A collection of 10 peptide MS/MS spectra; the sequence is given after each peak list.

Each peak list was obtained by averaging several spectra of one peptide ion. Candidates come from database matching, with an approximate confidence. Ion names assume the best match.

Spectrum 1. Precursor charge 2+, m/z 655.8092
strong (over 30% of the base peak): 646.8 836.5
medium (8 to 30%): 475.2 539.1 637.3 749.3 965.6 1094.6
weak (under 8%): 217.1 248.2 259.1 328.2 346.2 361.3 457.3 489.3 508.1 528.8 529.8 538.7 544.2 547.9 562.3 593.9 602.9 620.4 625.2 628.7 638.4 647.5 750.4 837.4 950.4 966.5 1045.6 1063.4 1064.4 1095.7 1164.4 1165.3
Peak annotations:
| m/z | ion |
|---|---|
| 217.1 | b2 |
| 248.2 | y2 |
| 328.2 | b3-H2O |
| 346.2 | b3 |
| 361.3 | y3 |
| 457.3 | b4-H2O |
| 475.2 | b4 |
| 489.3 | y4 |
| 539.1 | y9-H2O^2 |
| 544.2 | b5-H2O |
| 547.9 | y9^2 |
| 562.3 | b5 |
| 646.8 | parent-H2O^2 |
| 749.3 | y6 |
| 750.4 | y6 isotope |
| 836.5 | y7 |
| 837.4 | y7 isotope |
| 950.4 | b8 |
| 965.6 | y8 |
| 966.5 | y8 isotope |
| 1045.6 | b9-H2O |
| 1063.4 | b9 |
| 1094.6 | y9 |
| 1095.7 | y9 isotope |
Call: SEEESPYQLTK [almost certain]
Modified residues: none | Explained intensity: 77% | Protein's organism: Schizosaccharomyces pombe

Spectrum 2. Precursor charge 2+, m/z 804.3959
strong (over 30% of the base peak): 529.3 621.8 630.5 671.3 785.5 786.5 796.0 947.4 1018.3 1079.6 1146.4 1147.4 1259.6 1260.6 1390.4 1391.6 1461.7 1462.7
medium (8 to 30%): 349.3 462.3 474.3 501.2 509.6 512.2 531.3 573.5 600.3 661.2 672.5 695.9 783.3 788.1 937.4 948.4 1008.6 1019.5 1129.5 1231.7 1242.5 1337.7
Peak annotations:
| m/z | ion |
|---|---|
| 349.3 | y3 |
| 462.3 | y4 |
| 474.3 | b8^2 |
| 501.2 | a4 |
| 512.2 | b4-NH3 |
| 529.3 | b4 |
| 531.3 | y10-H2O^2 |
| 600.3 | b5 |
| 630.5 | b11^2 |
| 661.2 | y6 |
| 671.3 | b6 |
| 695.9 | b12^2 |
| 783.3 | b7-NH3 |
| 937.4 | y8 |
| 947.4 | b8 |
| 948.4 | b8 isotope |
| 1008.6 | y9 |
| 1018.3 | b9 |
| 1079.6 | y10 |
| 1129.5 | b10-NH3 |
| 1146.4 | b10 |
| 1147.4 | b10 isotope |
| 1242.5 | b11-NH3 |
| 1259.6 | b11 |
| 1260.6 | b11 isotope |
| 1337.7 | y12 |
| 1390.4 | b12 |
| 1391.6 | b12 isotope |
| 1461.7 | b13 |
| 1462.7 | b13 isotope |
Call: NREEAAEFAQLMAK [almost certain]
Modified residues: none | Explained intensity: 76%

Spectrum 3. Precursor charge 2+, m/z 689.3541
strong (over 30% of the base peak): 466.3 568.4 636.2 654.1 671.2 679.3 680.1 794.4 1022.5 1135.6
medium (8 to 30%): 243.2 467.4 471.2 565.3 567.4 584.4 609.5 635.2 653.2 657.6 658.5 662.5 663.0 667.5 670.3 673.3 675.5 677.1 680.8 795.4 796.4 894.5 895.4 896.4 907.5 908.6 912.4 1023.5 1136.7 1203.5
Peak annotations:
| m/z | ion |
|---|---|
| 243.2 | b2 |
| 466.3 | y3 |
| 467.4 | y3 isotope |
| 471.2 | b4 |
| 565.3 | y4 |
| 568.4 | y9^2 |
| 584.4 | b5 |
| 679.3 | y5 |
| 794.4 | y6 |
| 894.5 | b8-H2O |
| 895.4 | b8-NH3 |
| 896.4 | b8-NH3 isotope |
| 907.5 | y7 |
| 908.6 | y7 isotope |
| 912.4 | b8 |
| 1022.5 | y8 |
| 1023.5 | y8 isotope |
| 1135.6 | y9 |
| 1136.7 | y9 isotope |
| 1203.5 | b10 |
Call: LEIDIDNVYQR [almost certain]
Modified residues: none | Explained intensity: 60% | Protein's organism: Schizosaccharomyces pombe

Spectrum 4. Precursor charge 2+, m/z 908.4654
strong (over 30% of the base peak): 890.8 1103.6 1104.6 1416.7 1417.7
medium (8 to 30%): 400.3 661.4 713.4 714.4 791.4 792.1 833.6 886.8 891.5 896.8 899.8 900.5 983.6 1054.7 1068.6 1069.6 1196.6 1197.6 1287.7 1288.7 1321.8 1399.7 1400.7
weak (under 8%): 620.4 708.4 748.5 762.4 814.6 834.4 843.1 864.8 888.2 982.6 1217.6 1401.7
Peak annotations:
| m/z | ion |
|---|---|
| 400.3 | y4 |
| 620.4 | y6 |
| 713.4 | b7 |
| 748.5 | y7 |
| 899.8 | parent-H2O^2 |
| 1068.6 | b10 |
| 1069.6 | b10 isotope |
| 1103.6 | y10 |
| 1196.6 | b11 |
| 1287.7 | y12 |
| 1399.7 | b13-NH3 |
| 1400.7 | y13 |
| 1401.7 | y13 isotope |
| 1416.7 | b13 |
Call: QSAEIAINQLQGYPLGN [highly likely]
Modified residues: none | Explained intensity: 35% | Protein's organism: Schizosaccharomyces pombe

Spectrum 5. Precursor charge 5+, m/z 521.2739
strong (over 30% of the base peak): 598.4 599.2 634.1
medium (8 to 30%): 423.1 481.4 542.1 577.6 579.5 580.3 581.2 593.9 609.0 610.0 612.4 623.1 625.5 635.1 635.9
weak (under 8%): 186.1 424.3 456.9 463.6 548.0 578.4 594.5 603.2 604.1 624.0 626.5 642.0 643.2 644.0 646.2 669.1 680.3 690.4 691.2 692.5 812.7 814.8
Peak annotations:
| m/z | ion |
|---|---|
| 186.1 | a2 |
| 481.4 | b10-H2O^2 or a5 |
| 542.1 | y13^3 |
| 548.0 | b11^2 |
| 577.6 | y9^2 |
| 609.0 | y15^3 |
| 612.4 | b12^2 |
| 634.1 | y10^2 |
| 635.9 | b18^3 or y16-H2O^3 |
| 669.1 | b13^2 |
| 690.4 | y11^2 |
| 812.7 | y13^2 |
Call: NVAHSGNVSLDEIIEVARTM[Oxidation]RFK [highly likely]
Modified residues: oxidation on M20 | Explained intensity: 34%

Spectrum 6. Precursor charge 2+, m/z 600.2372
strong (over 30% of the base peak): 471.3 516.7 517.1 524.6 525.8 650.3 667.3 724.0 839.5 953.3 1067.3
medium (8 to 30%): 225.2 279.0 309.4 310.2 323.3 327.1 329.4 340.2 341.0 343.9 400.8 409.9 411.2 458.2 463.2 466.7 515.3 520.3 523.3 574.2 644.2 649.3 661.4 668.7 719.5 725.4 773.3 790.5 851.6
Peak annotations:
| m/z | ion |
|---|---|
| 225.2 | b2 |
| 409.9 | b4 |
| 458.2 | y4-H2O |
| 644.2 | y7-NH3 |
| 649.3 | b7-H2O |
| 661.4 | y7 |
| 667.3 | b7 |
| 724.0 | b8 |
| 773.3 | y8-NH3 |
| 839.5 | b9 |
| 953.3 | b10 |
| 1067.3 | b11 |
Call: SHANEGAGDNNN [almost certain]
Modified residues: none | Explained intensity: 35% | Protein's organism: Schizosaccharomyces pombe

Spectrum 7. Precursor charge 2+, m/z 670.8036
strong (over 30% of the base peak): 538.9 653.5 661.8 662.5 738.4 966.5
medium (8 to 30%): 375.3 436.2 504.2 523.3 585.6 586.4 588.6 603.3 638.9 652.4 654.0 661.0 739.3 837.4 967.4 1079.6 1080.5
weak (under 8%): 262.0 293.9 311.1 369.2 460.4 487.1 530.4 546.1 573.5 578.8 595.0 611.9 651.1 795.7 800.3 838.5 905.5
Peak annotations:
| m/z | ion |
|---|---|
| 375.3 | b3 |
| 436.2 | y4 |
| 487.1 | b4-NH3 |
| 504.2 | b4 |
| 523.3 | y5 |
| 588.6 | y11-H2O^2 |
| 603.3 | b5 |
| 661.8 | parent-H2O^2 |
| 738.4 | y7 |
| 739.3 | y7 isotope |
| 800.3 | b7-H2O |
| 837.4 | y8 |
| 838.5 | y8 isotope |
| 905.5 | b8 |
| 966.5 | y9 |
| 967.4 | y9 isotope |
| 1079.6 | y10 or b10 |
Call: M[Oxidation]NIEVSQSSSDK [almost certain]
Modified residues: oxidation on M1 | Explained intensity: 49% | Protein's organism: Schizosaccharomyces pombe

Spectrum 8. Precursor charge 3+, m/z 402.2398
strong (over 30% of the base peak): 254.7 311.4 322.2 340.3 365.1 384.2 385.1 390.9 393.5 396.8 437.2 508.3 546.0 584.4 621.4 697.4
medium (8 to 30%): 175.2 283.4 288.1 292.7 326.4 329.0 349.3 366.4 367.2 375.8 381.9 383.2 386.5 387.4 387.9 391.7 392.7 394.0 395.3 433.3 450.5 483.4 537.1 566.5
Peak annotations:
| m/z | ion |
|---|---|
| 175.2 | y1 |
| 254.7 | y4^2 |
| 292.7 | b5^2 |
| 311.4 | y5^2 |
| 322.2 | y2 |
| 349.3 | b6^2 |
| 375.8 | b7-H2O^2 |
| 385.1 | b7^2 |
| 433.3 | b8-H2O^2 |
| 437.2 | y3 |
| 483.4 | b4 |
| 508.3 | y4 |
| 584.4 | b5 |
| 621.4 | y5 |
| 697.4 | b6 |
Call: KLQLTLADFR [almost certain]
Modified residues: none | Explained intensity: 47% | Protein's organism: Schizosaccharomyces pombe

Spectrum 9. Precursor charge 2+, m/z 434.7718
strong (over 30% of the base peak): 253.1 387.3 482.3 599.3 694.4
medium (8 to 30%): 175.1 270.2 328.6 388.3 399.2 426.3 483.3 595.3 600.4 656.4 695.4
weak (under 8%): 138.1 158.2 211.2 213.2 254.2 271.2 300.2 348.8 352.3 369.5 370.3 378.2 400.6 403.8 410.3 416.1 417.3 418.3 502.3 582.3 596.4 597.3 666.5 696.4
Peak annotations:
| m/z | ion |
|---|---|
| 175.1 | y1 |
| 253.1 | b2-NH3 |
| 270.2 | b2 |
| 300.2 | y5^2 |
| 378.2 | y6^2 |
| 387.3 | y3 |
| 388.3 | y3 isotope |
| 482.3 | b4 |
| 483.3 | b4 isotope |
| 502.3 | y4 |
| 582.3 | y5-NH3 |
| 595.3 | b5 |
| 596.4 | b5 isotope |
| 599.3 | y5 |
| 600.4 | y5 isotope |
| 694.4 | b6 |
| 695.4 | b6 isotope |
Call: IRPDLVR [almost certain]
Modified residues: none | Explained intensity: 80%

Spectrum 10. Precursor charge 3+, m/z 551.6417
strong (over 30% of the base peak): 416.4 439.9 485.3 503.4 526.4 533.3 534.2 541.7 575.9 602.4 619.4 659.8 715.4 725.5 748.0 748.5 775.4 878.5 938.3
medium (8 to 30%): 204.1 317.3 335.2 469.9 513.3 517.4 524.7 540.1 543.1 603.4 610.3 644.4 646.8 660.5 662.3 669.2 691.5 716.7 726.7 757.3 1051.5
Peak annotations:
| m/z | ion |
|---|---|
| 204.1 | y2 |
| 317.3 | y3 |
| 416.4 | y4 |
| 439.9 | y8^2 |
| 469.9 | b9^2 |
| 503.4 | y5 |
| 517.4 | b10-H2O^2 |
| 526.4 | b10^2 |
| 540.1 | y10^2 |
| 575.9 | b11^2 |
| 602.4 | y6 |
| 603.4 | y6 isotope |
| 610.3 | b12-H2O^2 |
| 619.4 | b12^2 |
| 659.8 | b13-H2O^2 |
| 662.3 | b7 |
| 669.2 | b13^2 |
| 691.5 | y13^2 |
| 715.4 | y7 |
| 725.5 | b14^2 |
| 748.0 | y14^2 |
| 757.3 | b8-H2O |
| 775.4 | b8 |
| 878.5 | y8 |
| 938.3 | b9 |
| 1051.5 | b10 |
Call: SAISDTSIYLVSVIGK [almost certain]
Modified residues: none | Explained intensity: 73% | Protein's organism: Schizosaccharomyces pombe

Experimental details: organism=Schizosaccharomyces pombe. Precursor fragmentation: CID. The fragment scans are low resolution (about ±0.5 m/z).